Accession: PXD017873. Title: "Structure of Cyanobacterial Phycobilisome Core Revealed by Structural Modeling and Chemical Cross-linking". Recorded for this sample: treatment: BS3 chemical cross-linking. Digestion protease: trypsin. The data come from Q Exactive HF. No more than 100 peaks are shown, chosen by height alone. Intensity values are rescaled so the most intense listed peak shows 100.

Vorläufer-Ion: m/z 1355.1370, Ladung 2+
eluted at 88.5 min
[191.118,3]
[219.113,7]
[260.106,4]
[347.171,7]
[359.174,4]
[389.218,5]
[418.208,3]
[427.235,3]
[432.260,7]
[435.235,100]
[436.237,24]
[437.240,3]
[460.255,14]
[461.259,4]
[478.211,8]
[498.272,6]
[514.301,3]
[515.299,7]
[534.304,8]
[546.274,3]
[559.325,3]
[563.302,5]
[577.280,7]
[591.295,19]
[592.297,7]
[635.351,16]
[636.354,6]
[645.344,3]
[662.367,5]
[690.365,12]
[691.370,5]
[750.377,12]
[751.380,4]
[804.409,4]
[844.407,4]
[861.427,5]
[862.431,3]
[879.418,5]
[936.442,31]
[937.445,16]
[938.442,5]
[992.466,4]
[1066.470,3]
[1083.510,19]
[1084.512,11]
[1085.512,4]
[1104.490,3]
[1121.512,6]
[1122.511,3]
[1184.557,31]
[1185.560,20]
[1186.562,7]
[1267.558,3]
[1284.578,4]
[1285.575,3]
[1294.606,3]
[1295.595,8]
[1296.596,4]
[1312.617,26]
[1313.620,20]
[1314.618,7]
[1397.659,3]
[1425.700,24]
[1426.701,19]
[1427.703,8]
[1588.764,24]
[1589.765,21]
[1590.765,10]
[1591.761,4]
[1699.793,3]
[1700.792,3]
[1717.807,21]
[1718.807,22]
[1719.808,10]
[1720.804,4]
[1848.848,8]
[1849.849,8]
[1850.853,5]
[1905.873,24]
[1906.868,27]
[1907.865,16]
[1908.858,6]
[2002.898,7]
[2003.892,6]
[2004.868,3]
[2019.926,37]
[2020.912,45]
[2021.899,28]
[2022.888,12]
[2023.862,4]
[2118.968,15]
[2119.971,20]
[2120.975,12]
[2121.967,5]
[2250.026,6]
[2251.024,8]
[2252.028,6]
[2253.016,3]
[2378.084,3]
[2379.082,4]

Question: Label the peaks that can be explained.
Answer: 435.24: y3 +PYR, 534.30: y4 +V, 635.35: y5 +T, 750.38: y6 +D, 879.42: y7 +E, 936.44: y8 +G, 1083.51: y9 +F, 1184.56: y10 +T, 1312.62: y11 +Q, 1425.70: y12 +L, 1588.76: y13 +Y, 1717.81: y14 +E, 1848.85: y15 +M, 1905.87: y16 +G, 2019.93: y17 +N, 2118.97: y18 +V, 2250.03: y19 +M, 2378.08: y21 +GA, 219.11: b2 +AF, 389.22: b4 +IG, 460.26: b5 +A, 591.30: b6 +M, 690.37: b7 +V, 804.41: b8 +N, 861.43: b9 +G, 992.47: b10 +M, 1121.51: b11 +E, 1284.58: b12 +Y, 1397.66: b13 +L, 418.21: y3-NH3, 1294.61: y11-H2O, 1295.60: y11-NH3, 1699.79: y14-H2O, 1700.79: y14-NH3, 2002.90: y17-NH3, 844.41: b9-NH3, 1104.49: b11-NH3, 1267.56: b12-NH3, 191.12: a2, 432.26: a5, 563.30: a6, 662.37: a7, 260.11: internal GAM, 359.17: internal GAMV, 436.24: y3 isotope, 437.24: y3 2nd isotope, 461.26: b5 isotope, 592.30: b6 isotope, 636.35: y5 isotope, 691.37: b7 isotope, 751.38: y6 isotope, 862.43: b9 isotope, 937.45: y8 isotope, 938.44: y8 2nd isotope, 1084.51: y9 isotope, 1085.51: y9 2nd isotope, 1122.51: b11 isotope, 1185.56: y10 isotope, 1186.56: y10 2nd isotope, 1285.58: b12 isotope, 1296.60: y11-NH3 isotope, 1313.62: y11 isotope, 1314.62: y11 2nd isotope, 1426.70: y12 isotope, 1427.70: y12 2nd isotope, 1589.77: y13 isotope, 1590.77: y13 2nd isotope, 1591.76: y13 3rd isotope, 1718.81: y14 isotope, 1719.81: y14 2nd isotope, 1720.80: y14 3rd isotope, 1849.85: y15 isotope, 1850.85: y15 2nd isotope, 1906.87: y16 isotope, 1907.87: y16 2nd isotope, 1908.86: y16 3rd isotope, 2003.89: y17-NH3 isotope, 2119.97: y18 isotope, 2120.98: y18 2nd isotope, 2121.97: y18 3rd isotope, 2251.02: y19 isotope, 2252.03: y19 2nd isotope, 2253.02: y19 3rd isotope, 2379.08: y21 isotope

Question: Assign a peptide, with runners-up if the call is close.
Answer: AFIGAMVNGMEYLQTFGEDTVPYR [very high, 99%]

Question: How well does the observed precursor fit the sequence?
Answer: That is an error of -0.7 ppm, since the calculated m/z is 1355.1380.

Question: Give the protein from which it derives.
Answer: Phycobiliprotein ApcE (apcE, Q55544), residues 833 to 856.